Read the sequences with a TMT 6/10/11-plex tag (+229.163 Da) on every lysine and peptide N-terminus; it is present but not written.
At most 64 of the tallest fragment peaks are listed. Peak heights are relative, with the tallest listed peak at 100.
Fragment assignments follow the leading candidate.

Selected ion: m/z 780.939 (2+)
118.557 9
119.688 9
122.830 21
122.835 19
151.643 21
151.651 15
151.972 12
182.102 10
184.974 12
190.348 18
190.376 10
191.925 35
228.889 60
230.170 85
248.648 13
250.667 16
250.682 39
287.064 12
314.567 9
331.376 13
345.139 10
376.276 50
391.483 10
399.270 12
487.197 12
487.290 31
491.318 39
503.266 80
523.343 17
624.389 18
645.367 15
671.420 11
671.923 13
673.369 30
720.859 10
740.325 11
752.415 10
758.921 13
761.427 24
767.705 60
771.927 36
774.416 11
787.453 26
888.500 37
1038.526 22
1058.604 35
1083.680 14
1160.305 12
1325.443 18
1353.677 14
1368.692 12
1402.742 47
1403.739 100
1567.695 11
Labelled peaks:
376.276: y1 +K
523.343: y2 +F
624.389: y3 +T
787.453: y4 +Y
888.500: y5 +T
1058.604: y7 +GL
503.266: b3 +SAD
673.369: b5 +GL
774.416: b6 +T
1038.526: b8 +YT
771.927: p-18^2+
230.170: intact tag
Putative peptide: SADGLTYTFK
P(correct): 99%
Mods: only the fixed ones; Elemental formula: C66[13C]8H115N13[15N]2O21; Monoisotopic mass: 1559.8601 Da; Explained intensity: 34%; Cleavages seen: 6 of 9; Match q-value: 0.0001; Stretches of unproven order: S1-D3, G4-L5

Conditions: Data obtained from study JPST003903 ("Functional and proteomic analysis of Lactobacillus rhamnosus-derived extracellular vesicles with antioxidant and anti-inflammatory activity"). Sample source (organism): Lacticaseibacillus rhamnosus. Proteins were digested with trypsin. Fragmentation method: HCD.